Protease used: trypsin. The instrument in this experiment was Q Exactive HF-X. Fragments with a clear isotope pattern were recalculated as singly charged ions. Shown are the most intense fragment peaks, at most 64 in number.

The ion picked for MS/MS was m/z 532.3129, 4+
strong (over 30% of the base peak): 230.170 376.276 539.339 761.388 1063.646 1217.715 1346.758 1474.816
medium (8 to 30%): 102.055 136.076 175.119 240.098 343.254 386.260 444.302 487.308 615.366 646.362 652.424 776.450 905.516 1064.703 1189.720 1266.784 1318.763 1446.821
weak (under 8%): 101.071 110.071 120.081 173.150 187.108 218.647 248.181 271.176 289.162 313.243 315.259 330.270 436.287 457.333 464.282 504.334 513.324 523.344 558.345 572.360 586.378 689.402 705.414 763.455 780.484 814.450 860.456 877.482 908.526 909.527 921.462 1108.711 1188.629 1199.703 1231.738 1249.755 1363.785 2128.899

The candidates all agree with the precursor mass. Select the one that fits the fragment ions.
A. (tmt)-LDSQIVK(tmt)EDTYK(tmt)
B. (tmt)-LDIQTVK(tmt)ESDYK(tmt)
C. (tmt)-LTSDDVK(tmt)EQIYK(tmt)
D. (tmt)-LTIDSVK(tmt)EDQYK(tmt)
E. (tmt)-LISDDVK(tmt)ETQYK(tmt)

C, sequence (tmt)-LTSDDVK(tmt)EQIYK(tmt). Count the b and y ions that match: 3 for A, 3 for B, 14 for C, 4 for D and 3 for E.

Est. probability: 0.99
Labelled peaks:
* 376.276 = y1+
* 539.339 = y2+
* 652.424 = y3+
* 780.484 = y4+
* 909.527 = y5+
* 1266.784 = y6+
* 343.254 = b1+
* 444.302 = b2+
* 646.362 = b4+
* 761.388 = b5+
* 860.456 = b6+
* 1217.715 = b7+
* 1346.758 = b8+
* 1474.816 = b9+
* 763.455 = y4-NH3+
* 1249.755 = y6-NH3+
* 513.324 = b3-H2O+
* 1199.703 = b7-H2O+
* 315.259 = a1+
* 1189.720 = a7+
* 1318.763 = a8+
* 1446.821 = a9+
* 457.333 = int. VK(tmt)
* 487.308 = int. K(tmt)E
* 572.360 = int. DVK(tmt)
* 586.378 = int. VK(tmt)E
* 615.366 = int. K(tmt)EQ
* 101.071 = immonium Q
* 102.055 = immonium E
* 136.076 = immonium Y
* 230.170 = tag ion